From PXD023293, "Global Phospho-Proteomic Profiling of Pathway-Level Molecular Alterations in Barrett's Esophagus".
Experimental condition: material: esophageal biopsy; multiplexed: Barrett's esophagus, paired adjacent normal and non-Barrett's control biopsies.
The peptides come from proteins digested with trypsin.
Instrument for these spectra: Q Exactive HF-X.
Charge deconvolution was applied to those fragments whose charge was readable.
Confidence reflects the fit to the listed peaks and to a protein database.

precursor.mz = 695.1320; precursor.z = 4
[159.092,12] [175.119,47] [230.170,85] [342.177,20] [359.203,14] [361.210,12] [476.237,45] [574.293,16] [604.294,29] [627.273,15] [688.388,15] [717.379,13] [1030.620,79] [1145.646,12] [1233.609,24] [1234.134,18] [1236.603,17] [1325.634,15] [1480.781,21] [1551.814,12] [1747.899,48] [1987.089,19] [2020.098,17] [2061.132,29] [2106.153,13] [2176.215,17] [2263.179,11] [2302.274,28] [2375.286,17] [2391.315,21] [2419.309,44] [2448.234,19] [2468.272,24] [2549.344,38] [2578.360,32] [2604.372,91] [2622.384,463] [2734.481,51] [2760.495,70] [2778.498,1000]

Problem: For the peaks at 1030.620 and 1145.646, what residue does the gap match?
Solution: The two peaks differ by 115.026; this matches aspartate (D), residue mass 115.027.

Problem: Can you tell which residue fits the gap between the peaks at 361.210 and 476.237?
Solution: With a residue mass of 115.027, aspartate (D) matches the gap of 115.027.

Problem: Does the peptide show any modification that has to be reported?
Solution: Yes. To report: a TMT 6/10/11-plex tag on the N-terminus, a TMT 6/10/11-plex tag on K8 and a TMT 6/10/11-plex tag on K12.

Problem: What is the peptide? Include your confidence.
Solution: (+229.16)-MDQITAQK(+229.16)EEDK(+229.16)VGGTPSR, probability 99%

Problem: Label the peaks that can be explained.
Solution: 175.119 = y1 | 230.170 = whole tag | 342.177 = y3-17 | 359.203 = y3 | 361.210 = b1 | 476.237 = b2 | 574.293 = y6 | 604.294 = b3 | 717.379 = b4 | 1030.620 = y8 | 1145.646 = y9 | 1747.899 = b11 | 2061.132 = y15 | 2302.274 = y17 | 2391.315 = a16 | 2419.309 = b16

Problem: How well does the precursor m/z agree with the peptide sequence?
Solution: From the calculated m/z, 695.1322, an error of -0.3 ppm follows.

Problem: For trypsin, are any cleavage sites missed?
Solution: It contains 2, located after K8 and K12.